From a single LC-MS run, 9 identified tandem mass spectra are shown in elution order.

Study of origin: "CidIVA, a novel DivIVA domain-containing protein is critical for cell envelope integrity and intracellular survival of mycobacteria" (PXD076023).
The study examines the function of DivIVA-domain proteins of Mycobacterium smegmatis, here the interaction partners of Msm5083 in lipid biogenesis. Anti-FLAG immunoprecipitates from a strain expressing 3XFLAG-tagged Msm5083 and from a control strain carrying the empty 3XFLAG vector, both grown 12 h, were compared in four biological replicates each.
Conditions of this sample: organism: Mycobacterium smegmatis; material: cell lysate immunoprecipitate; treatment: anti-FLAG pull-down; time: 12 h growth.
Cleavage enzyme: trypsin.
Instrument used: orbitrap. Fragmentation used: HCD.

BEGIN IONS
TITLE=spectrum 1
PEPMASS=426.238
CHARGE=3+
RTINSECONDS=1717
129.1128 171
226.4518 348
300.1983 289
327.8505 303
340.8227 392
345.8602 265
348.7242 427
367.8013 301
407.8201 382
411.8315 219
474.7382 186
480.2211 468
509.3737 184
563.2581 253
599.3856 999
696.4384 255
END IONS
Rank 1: HGDGITPPIITR (0.90)
Calculated monoisotopic mass: 1275.6935 Da; Neutral mass: 1275.692 Da
Fragment assignments:
m/z 129.1128: immonium R
m/z 300.1983: y5++
m/z 348.7242: y6++
m/z 480.2211: b5
m/z 563.2581: b6-H2O
m/z 599.3856: y5
m/z 696.4384: y6

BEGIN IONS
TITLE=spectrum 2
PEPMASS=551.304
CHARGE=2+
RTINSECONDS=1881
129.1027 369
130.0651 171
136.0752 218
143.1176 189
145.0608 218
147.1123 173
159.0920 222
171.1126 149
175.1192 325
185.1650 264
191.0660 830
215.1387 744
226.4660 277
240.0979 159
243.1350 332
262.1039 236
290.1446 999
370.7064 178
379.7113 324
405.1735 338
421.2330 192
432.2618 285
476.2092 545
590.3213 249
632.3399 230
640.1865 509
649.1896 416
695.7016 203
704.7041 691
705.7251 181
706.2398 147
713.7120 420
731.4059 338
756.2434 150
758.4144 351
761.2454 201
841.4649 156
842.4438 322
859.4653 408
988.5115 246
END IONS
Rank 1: IEQVEAWVK (0.90)
Calculated monoisotopic mass: 1100.5866 Da; Neutral mass: 1100.593 Da
Fragment assignments:
m/z 129.1027: y1-H2O
m/z 147.1123: y1
m/z 159.0920: immonium W
m/z 215.1387: a2
m/z 243.1350: b2
m/z 421.2330: y7-H2O++
m/z 432.2618: y3
m/z 632.3399: y5
m/z 731.4059: y6
m/z 841.4649: y7-H2O
m/z 842.4438: y7-NH3
m/z 859.4653: y7
m/z 988.5115: y8

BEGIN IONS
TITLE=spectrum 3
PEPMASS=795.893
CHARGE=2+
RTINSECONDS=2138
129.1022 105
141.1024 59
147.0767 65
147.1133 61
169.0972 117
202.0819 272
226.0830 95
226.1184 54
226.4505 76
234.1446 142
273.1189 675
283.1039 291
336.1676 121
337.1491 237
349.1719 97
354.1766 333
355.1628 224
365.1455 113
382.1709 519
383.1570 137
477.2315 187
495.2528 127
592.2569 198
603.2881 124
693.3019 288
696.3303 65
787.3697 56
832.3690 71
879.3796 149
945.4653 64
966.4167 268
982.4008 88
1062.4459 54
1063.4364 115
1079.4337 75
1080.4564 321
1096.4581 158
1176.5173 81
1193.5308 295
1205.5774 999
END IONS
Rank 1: SNAIPYLEQEAAER (0.90)
Calculated monoisotopic mass: 1589.7686 Da; Neutral mass: 1589.771 Da
Fragment assignments:
m/z 202.0819: b2
m/z 273.1189: b3
m/z 603.2881: y10++
m/z 787.3697: p-NH3++
m/z 832.3690: y7
m/z 945.4653: y8
m/z 1205.5774: y10

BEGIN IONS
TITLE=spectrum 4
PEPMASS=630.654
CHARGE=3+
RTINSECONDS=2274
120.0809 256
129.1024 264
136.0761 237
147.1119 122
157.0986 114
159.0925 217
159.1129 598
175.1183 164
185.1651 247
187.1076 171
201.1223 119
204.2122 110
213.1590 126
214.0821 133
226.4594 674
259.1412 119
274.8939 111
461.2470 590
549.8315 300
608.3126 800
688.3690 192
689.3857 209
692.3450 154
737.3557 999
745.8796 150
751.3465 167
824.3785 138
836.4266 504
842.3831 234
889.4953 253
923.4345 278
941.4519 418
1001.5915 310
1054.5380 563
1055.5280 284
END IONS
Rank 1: GFTSHPAGSVLVEFGQTR (0.90)
Calculated monoisotopic mass: 1888.9432 Da; Neutral mass: 1888.940 Da
Fragment assignments:
m/z 120.0809: immonium F
m/z 159.1129: SV-CO internal
m/z 175.1183: y1
m/z 185.1651: VL-CO internal
m/z 187.1076: SV internal
m/z 213.1590: VL internal
m/z 259.1412: y2-NH3
m/z 461.2470: y4
m/z 608.3126: y5
m/z 737.3557: y6
m/z 824.3785: b9-H2O
m/z 836.4266: y7
m/z 842.3831: b9
m/z 923.4345: b10-H2O
m/z 941.4519: b10
m/z 1054.5380: b11

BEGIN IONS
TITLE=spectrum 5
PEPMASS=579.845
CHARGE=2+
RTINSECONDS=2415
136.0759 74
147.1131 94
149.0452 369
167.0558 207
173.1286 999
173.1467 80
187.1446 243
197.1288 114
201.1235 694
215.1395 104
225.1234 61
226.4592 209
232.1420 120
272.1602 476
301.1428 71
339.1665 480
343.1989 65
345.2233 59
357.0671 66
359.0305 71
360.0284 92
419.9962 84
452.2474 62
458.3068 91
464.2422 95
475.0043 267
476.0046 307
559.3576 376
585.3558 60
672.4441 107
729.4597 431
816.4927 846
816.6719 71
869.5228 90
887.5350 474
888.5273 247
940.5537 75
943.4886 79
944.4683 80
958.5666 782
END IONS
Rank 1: SLAASGITLLGR (0.99)
Calculated monoisotopic mass: 1157.6768 Da; Neutral mass: 1157.675 Da
Fragment assignments:
m/z 173.1286: a2
m/z 187.1446: IT-CO internal
m/z 197.1288: IT-H2O internal
m/z 201.1235: b2
m/z 215.1395: IT internal
m/z 232.1420: y2
m/z 272.1602: b3
m/z 343.1989: b4
m/z 345.2233: y3
m/z 458.3068: y4
m/z 559.3576: y5
m/z 672.4441: y6
m/z 729.4597: y7
m/z 816.4927: y8
m/z 869.5228: y9-H2O
m/z 887.5350: y9
m/z 940.5537: y10-H2O
m/z 958.5666: y10

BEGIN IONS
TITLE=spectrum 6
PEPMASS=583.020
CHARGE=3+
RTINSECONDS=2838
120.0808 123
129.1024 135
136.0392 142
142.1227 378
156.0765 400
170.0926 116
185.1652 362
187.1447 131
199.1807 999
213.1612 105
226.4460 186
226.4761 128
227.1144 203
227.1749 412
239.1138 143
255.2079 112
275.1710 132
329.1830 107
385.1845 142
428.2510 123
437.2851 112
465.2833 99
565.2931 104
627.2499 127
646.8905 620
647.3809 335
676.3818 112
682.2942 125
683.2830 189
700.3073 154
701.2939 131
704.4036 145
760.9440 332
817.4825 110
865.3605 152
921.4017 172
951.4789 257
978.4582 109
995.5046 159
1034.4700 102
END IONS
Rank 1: LLLDPDRPVQLIVAGK (0.90)
Calculated monoisotopic mass: 1746.0404 Da; Neutral mass: 1746.038 Da
Fragment assignments:
m/z 129.1024: y1-H2O
m/z 199.1807: a2
m/z 227.1749: b2
m/z 275.1710: y3
m/z 646.8905: y12++
m/z 704.4036: y13++
m/z 760.9440: y14++
m/z 817.4825: y15++

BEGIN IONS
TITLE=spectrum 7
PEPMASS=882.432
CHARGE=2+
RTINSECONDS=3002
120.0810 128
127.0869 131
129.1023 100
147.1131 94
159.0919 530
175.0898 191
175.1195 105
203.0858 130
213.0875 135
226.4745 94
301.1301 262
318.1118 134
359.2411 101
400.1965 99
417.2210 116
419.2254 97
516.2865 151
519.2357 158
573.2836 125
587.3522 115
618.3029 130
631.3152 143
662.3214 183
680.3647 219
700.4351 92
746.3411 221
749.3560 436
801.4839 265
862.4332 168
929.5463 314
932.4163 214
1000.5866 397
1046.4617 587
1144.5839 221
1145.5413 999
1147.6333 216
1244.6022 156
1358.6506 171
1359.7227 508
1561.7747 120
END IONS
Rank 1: AMDSPDFAQTIEVAIR (0.99)
Calculated monoisotopic mass: 1762.8560 Da; Neutral mass: 1762.849 Da
Fragment assignments:
m/z 120.0810: immonium F
m/z 175.0898: a2
m/z 175.1195: y1
m/z 203.0858: b2
m/z 318.1118: b3
m/z 359.2411: y3
m/z 587.3522: y5
m/z 680.3647: y12++
m/z 700.4351: y6
m/z 801.4839: y7
m/z 929.5463: y8
m/z 1000.5866: y9
m/z 1147.6333: y10
m/z 1359.7227: y12
m/z 1561.7747: y14
Probably mixed in: AFWNVVNWDDVQNR, charge 2, m/z 881.92; its peaks: y3 417.2210, y4 516.2865, b4 519.2357, b5 618.3029, y5 631.3152, y6 746.3411, y8 1046.4617, y9 1145.5413, y10 1244.6022, y11 1358.6506

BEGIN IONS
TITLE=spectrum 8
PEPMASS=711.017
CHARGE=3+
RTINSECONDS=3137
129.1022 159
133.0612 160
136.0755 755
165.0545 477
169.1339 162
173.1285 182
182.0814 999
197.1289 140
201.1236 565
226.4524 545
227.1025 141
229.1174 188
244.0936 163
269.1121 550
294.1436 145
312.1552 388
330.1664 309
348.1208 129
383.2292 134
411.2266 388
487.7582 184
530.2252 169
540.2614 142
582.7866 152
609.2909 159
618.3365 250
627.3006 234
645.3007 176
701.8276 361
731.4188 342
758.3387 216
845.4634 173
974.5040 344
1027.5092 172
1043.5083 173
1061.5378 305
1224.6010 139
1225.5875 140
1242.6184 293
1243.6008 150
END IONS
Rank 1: EVTVESMIPVVNHAINESY (0.90)
Calculated monoisotopic mass: 2130.0303 Da; Neutral mass: 2130.029 Da
Fragment assignments:
m/z 136.0755: immonium Y
m/z 169.1339: PV-CO internal
m/z 182.0814: y1
m/z 197.1289: PV internal
m/z 201.1236: a2
m/z 229.1174: b2
m/z 244.0936: NE internal
m/z 269.1121: y2
m/z 312.1552: b3-H2O
m/z 330.1664: b3
m/z 348.1208: ESM internal
m/z 411.2266: b4-H2O
m/z 540.2614: b5-H2O
m/z 618.3365: PVVNHA internal
m/z 627.3006: b6-H2O
m/z 645.3007: b6
m/z 758.3387: b7-H2O
m/z 1224.6010: y11-H2O
m/z 1225.5875: y11-NH3
m/z 1242.6184: y11

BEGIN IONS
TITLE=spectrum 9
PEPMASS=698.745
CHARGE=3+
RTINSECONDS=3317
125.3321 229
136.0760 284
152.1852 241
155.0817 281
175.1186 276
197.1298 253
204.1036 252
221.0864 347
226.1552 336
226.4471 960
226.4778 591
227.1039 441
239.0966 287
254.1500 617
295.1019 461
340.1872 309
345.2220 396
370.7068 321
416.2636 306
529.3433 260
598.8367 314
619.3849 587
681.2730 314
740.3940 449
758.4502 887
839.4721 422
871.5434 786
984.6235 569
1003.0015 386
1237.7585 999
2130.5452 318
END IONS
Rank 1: QLTSAAVSVPGVLLTQIAAVR (0.90)
Calculated monoisotopic mass: 2093.2208 Da; Neutral mass: 2093.213 Da
Fragment assignments:
m/z 155.0817: PG internal
m/z 175.1186: y1
m/z 197.1298: VP internal
m/z 254.1500: VPG internal
m/z 345.2220: y3
m/z 416.2636: y4
m/z 529.3433: y5
m/z 619.3849: y12++
m/z 740.3940: b8-H2O
m/z 758.4502: y7
m/z 839.4721: b9-H2O
m/z 871.5434: y8
m/z 984.6235: y9
m/z 1237.7585: y12